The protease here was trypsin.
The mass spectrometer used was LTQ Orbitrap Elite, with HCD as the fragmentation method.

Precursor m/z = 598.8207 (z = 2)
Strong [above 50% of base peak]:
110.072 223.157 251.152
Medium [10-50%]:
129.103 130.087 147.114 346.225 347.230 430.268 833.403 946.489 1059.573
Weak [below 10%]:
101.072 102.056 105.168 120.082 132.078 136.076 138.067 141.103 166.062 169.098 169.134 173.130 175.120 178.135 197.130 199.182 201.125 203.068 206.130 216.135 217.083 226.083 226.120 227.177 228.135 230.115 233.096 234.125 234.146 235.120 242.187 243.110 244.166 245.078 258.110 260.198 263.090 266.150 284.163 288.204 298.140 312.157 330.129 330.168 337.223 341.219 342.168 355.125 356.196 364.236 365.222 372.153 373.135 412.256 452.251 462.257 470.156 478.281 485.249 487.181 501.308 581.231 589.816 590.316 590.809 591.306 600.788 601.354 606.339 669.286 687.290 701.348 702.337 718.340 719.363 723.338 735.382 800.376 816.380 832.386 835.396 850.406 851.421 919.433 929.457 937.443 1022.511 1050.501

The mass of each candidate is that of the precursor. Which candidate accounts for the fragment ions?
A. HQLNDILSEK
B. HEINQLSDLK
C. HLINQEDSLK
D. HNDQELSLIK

Choice C, HLINQEDSLK. Matched b and y ions: 3 for A, 7 for B, 16 for C and 5 for D.

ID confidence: almost certain, 99%
Annotation: [(147.11, "y1"), (260.20, "y2"), (347.23, "y3"), (462.26, "y4"), (591.31, "y5"), (719.36, "y6"), (833.40, "y7"), (946.49, "y8"), (1059.57, "y9"), (251.15, "b2"), (364.24, "b3"), (478.28, "b4"), (606.34, "b5"), (735.38, "b6"), (850.41, "b7"), (937.44, "b8"), (129.10, "y1-H2O"), (130.09, "y1-NH3"), (242.19, "y2-H2O"), (701.35, "y6-H2O"), (702.34, "y6-NH3"), (816.38, "y7-NH3"), (929.46, "y8-NH3"), (346.23, "b3-H2O"), (919.43, "b8-H2O"), (223.16, "a2"), (589.82, "prec-H2O^2"), (173.13, "int(SL-CO)"), (199.18, "int(LI-CO)"), (201.13, "int(SL)"), (203.07, "int(DS)"), (217.08, "int(ED-CO)"), (227.18, "int(LI)"), (228.14, "int(IN)"), (230.12, "int(QE-CO)"), (243.11, "int(NQ)"), (245.08, "int(ED)"), (258.11, "int(QE)"), (341.22, "int(LIN)"), (355.13, "int(QED-H2O)"), (356.20, "int(INQ)"), (372.15, "int(NQE)"), (373.14, "int(QED)"), (487.18, "int(NQED)"), (101.07, "Q immonium"), (102.06, "E immonium"), (110.07, "H immonium"), (590.32, "prec-H2O^2+i")]